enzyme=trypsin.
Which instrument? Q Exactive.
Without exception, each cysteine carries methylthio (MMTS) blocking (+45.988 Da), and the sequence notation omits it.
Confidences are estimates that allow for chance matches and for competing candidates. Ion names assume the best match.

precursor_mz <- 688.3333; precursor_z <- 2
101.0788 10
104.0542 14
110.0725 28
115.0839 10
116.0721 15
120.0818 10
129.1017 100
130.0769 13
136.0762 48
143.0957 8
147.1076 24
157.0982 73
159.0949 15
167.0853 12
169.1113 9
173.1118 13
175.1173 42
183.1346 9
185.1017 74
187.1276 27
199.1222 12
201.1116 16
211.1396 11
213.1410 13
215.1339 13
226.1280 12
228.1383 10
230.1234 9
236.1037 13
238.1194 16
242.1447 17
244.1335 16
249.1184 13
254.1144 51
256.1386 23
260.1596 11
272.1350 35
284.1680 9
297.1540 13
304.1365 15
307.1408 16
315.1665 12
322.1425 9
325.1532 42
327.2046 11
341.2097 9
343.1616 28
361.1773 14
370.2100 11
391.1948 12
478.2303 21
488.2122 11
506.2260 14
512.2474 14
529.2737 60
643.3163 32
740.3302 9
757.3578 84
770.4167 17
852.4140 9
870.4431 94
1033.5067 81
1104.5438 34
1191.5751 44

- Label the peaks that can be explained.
  175.1173 y1 +R | 529.2737 y5 | 643.3163 y6 +N | 757.3578 y7 +N | 870.4431 y8 +L | 1033.5067 y9 +Y | 1104.5438 y10 +A | 1191.5751 y11 +S | 343.1616 b4 | 506.2260 b5 +Y | 512.2474 y5-NH3 | 740.3302 y7-NH3 | 254.1144 b3-H2O | 325.1532 b4-H2O | 488.2122 b5-H2O | 157.0982 a2 | 315.1665 a4 | 478.2303 a5 | 322.1425 int. SAY | 391.1948 int. YLN | 136.0762 Imm-Y

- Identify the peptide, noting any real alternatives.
  SPSAYLNNPAGER
Probability correct: 0.99
Alternatives: nothing close

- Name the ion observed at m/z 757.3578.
  That peak, m/z 757.3578, is y7: the last 7 residues (NNPAGER), charge 1+.

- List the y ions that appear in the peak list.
  y1, y5, y6, y7, y8, y9, y10 and y11.